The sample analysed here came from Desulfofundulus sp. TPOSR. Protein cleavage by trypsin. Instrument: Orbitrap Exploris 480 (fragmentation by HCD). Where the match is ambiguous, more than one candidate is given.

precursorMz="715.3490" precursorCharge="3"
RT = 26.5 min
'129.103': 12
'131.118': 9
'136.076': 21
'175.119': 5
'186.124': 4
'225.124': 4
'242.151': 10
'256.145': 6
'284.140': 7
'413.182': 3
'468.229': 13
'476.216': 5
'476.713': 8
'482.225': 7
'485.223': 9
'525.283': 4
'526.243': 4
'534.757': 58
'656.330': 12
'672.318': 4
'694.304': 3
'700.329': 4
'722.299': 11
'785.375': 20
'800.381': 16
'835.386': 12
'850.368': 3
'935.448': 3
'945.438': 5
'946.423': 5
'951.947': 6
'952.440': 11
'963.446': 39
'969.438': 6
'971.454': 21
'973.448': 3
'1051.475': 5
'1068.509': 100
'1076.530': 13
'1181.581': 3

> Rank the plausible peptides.
LQGKEDEYIPWEMRHNV (confidence 0.99)

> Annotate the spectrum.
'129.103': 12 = unassigned
'131.118': 9 = unassigned
'136.076': 21 = Y immonium
'175.119': 5 = unassigned
'186.124': 4 = int(GK)
'225.124': 4 = b2-NH3
'242.151': 10 = b2
'256.145': 6 = int(PW-CO)
'284.140': 7 = int(PW)
'413.182': 3 = int(PWE)
'468.229': 13 = unassigned
'476.216': 5 = unassigned
'476.713': 8 = unassigned
'482.225': 7 = b8(2+)
'485.223': 9 = unassigned
'525.283': 4 = unassigned
'526.243': 4 = y8-NH3(2+)
'534.757': 58 = y8(2+)
'656.330': 12 = y5
'672.318': 4 = unassigned
'694.304': 3 = unassigned
'700.329': 4 = int(PWEMR)
'722.299': 11 = unassigned
'785.375': 20 = y6
'800.381': 16 = b7
'835.386': 12 = unassigned
'850.368': 3 = unassigned
'935.448': 3 = a8
'945.438': 5 = b8-H2O
'946.423': 5 = b8-NH3
'951.947': 6 = y15(2+)
'952.440': 11 = unassigned
'963.446': 39 = b8
'969.438': 6 = unassigned
'971.454': 21 = y7
'973.448': 3 = unassigned
'1051.475': 5 = y8-NH3
'1068.509': 100 = y8
'1076.530': 13 = b9
'1181.581': 3 = y9